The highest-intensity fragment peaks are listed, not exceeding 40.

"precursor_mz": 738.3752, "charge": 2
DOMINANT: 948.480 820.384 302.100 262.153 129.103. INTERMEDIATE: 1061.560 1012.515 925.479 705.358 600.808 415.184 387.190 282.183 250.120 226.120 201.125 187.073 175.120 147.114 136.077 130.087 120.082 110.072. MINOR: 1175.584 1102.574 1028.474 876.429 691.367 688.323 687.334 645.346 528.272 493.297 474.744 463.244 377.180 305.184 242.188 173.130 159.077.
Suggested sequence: GEDLLKDQTVDSR
Probability: 0.99
Other candidates: -
Mods: none; Chemical formula: C60H102N18O25; Calculated monoisotopic mass: 1474.7264 Da; Intensity explained: 50%; Backbone bonds with an ion: 9 of 12; Protein match: PhoD-like phosphatase domain-containing protein (CAALFM_C504950CA, A0A1D8PP33); Protein positions: 669-681; Organism: Candida albicans; Neutral mass: 1474.736 Da; Stretches of unproven order: G1-E2, Q8-V10
Identified fragments:
a2: 159.077
y1: 175.120
b2: 187.073
internal LK: 242.188
y2: 262.153
b3: 302.100
y3: 377.180
a4: 387.190
b4: 415.184
y8^2: 474.744
b5: 528.272
y11^2: 645.346
y6: 705.358
y7: 820.384
y8: 948.480
y9: 1061.560
Further peaks fit a co-eluting peptide: ISVYSPHTAVDSAK/2 at m/z 737.89, with y1 147.114, b2 201.125, y3 305.184, y7 691.367, y9 925.479, y10 1012.515, y11 1175.584

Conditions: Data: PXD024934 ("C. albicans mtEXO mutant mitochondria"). Sample: Candida albicans. Experimental condition: material: isolated mitochondria; extract: FASP trypsin digest. The digest was prepared with trypsin. Instrument: LTQ Orbitrap Elite (fragmentation by HCD).